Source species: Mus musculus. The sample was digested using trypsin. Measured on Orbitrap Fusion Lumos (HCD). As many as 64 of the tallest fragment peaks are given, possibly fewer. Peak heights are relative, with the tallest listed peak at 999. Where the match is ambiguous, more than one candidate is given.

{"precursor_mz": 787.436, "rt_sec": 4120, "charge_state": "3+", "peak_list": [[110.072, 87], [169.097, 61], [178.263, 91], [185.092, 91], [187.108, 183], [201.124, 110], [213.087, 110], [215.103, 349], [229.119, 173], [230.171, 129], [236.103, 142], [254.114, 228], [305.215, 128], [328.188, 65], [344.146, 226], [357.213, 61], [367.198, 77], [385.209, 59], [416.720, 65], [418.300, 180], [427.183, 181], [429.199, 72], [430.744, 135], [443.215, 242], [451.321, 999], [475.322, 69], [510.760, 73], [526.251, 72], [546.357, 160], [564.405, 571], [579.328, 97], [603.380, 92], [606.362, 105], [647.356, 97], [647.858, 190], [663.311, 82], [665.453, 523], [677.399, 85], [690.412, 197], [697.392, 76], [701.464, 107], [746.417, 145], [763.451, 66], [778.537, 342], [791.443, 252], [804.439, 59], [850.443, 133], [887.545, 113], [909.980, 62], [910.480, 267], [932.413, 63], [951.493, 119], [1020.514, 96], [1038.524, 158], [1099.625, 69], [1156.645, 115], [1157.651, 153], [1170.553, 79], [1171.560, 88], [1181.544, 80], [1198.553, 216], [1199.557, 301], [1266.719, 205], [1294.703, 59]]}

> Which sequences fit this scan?
[TMTpro]-LQGSC[Carbamidomethyl]TSC[Carbamidomethyl]PSSIITLK[TMTpro] [99%]

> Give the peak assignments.
305.215 (tag ion), 385.209 (internal PSSI), 418.300 (b(1)), 451.321 (y(1)), 546.357 (b(2)), 564.405 (y(2)), 603.380 (b(3)), 665.453 (y(3)), 690.412 (b(4)), 778.537 (y(4)), 850.443 (b(5)), 951.493 (b(6)), 1020.514 (b(7)-H2O), 1038.524 (b(7)), 1170.553 (a(8)), 1171.560 (a(8) isotope), 1198.553 (b(8)), 1199.557 (b(8) isotope)

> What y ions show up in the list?
y1, y2, y3 and y4.

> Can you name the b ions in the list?
b1, b2, b3, b4, b5, b6, b7 and b8.

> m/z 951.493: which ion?
That's b(6) at m/z 951.493, in other words the first 6 residues (LQGSCT), charge 1+.